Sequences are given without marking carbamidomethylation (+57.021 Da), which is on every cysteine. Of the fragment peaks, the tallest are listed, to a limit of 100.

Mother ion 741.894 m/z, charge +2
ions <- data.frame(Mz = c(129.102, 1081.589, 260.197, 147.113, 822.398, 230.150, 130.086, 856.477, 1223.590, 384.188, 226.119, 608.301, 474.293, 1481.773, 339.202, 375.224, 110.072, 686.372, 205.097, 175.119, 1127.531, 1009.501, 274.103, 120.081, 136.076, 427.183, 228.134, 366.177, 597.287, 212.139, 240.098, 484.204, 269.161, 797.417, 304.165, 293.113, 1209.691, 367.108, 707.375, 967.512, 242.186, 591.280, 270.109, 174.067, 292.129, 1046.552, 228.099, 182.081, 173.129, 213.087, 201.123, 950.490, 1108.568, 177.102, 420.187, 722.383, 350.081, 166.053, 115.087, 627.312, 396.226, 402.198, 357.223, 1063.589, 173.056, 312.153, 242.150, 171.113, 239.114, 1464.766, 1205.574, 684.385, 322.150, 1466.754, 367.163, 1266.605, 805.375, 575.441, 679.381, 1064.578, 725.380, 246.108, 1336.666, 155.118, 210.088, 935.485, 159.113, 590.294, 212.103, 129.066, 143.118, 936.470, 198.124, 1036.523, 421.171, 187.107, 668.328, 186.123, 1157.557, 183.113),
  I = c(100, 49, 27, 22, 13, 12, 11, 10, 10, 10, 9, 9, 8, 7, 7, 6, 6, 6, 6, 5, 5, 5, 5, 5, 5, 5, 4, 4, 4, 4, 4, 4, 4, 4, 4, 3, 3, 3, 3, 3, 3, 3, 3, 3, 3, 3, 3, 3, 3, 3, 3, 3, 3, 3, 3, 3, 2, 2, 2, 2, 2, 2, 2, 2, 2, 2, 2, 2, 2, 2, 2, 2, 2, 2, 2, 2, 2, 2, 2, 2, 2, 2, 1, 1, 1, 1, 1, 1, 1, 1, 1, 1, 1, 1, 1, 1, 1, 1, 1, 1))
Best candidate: N[Deamidated]GTKPQLGPDVDLK [0.99]
PTMs: deamidation on N1
Formula: C64H107N17O23
Calculated monoisotopic mass: 1481.7726 Da
Backbone bonds with an ion: 10 of 13
Protein match: Nuclear valosin-containing protein-like (LOC118267430, A0A2H1WAY0)
Position in protein: 756-769
Protein's organism: Spodoptera frugiperda
Neutral mass: 1481.773 Da
Fragment assignments: 129.10 -> y1-H2O, 130.09 -> y1-NH3, 147.11 -> y1, 173.06 -> b2, 242.19 -> y2-H2O, 246.11 -> a3, 260.20 -> y2, 270.11 -> GPD internal, 274.10 -> b3, 312.15 -> PDV internal, 339.20 -> PQL internal, 375.22 -> y3, 384.19 -> b4-H2O, 396.23 -> PQLG internal, 402.20 -> b4, 427.18 -> PDVD internal, 474.29 -> y4, 608.30 -> PQLGPD internal, 627.31 -> b6, 684.39 -> y13++, 686.37 -> y6, 722.38 -> b7-H2O, 725.38 -> y7-H2O, 797.42 -> b8, 856.48 -> y8, 967.51 -> y9-NH3, 1009.50 -> b10, 1081.59 -> y10, 1108.57 -> b11, 1205.57 -> b12-H2O, 1209.69 -> y11, 1223.59 -> b12, 1336.67 -> b13

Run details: Species in the dataset: Spodoptera frugiperda and Trichoplusia ni. Conditions of this sample: strain: Sf21; material: cells; extract: tryptic peptides, high pH reversed-phase prefractionated; method: MaxQuant Andromeda peak list, HCD FTMS. Proteolytic enzyme: trypsin. Fragment m/z values are singly charged equivalents where a charge could be assigned, and as recorded otherwise.